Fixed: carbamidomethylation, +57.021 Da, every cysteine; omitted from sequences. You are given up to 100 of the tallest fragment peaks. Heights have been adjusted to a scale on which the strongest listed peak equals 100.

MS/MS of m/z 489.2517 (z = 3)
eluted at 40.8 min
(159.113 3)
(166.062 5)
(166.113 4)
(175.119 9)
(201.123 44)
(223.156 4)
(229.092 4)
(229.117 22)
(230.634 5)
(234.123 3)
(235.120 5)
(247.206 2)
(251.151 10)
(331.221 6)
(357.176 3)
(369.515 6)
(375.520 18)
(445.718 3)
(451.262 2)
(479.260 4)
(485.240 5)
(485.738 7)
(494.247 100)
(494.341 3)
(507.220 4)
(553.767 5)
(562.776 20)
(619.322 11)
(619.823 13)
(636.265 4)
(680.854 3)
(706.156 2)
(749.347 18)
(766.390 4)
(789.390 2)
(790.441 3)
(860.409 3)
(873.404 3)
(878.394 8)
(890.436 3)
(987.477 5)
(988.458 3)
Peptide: DLLHPTAEEERR [99%]
Modifications: none | Error: +0.8 ppm | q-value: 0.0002 | Protein match: 40S ribosomal protein S27 (RvY_15900-1, A0A1D1W4D4) | Position in protein: 6-17 | Species: Ramazzottius varieornatus | Precursor neutral mass: 1464.733 Da
Fragment annotation:
y8++	494.247
a2	201.123
b2	229.117
y9++	562.776
y9+++	375.520
y10++ 13C	619.823
y10++	619.322
internal-LH	251.151
y1	175.119
y8-NH3++	485.738
y2	331.221
y8	987.477
internal-HP	235.120
y3++	230.634
y8-H2O++	485.240
y9-H2O++	553.767
b4	479.260
internal-LH-CO	223.156
y2++	166.113
y7++	445.718
y7	890.436
y7-NH3	873.404
b9-H2O	988.458
y6	789.390

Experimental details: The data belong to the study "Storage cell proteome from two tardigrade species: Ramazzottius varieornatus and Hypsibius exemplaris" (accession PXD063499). The study's record names Ramazzottius varieornatus and Hypsibius exemplaris. Recorded for this sample: material: storage cells; treatment: starved 48 h. Digest: trypsin. Fragment spectra were generated by HCD and measured on Orbitrap Exploris 480.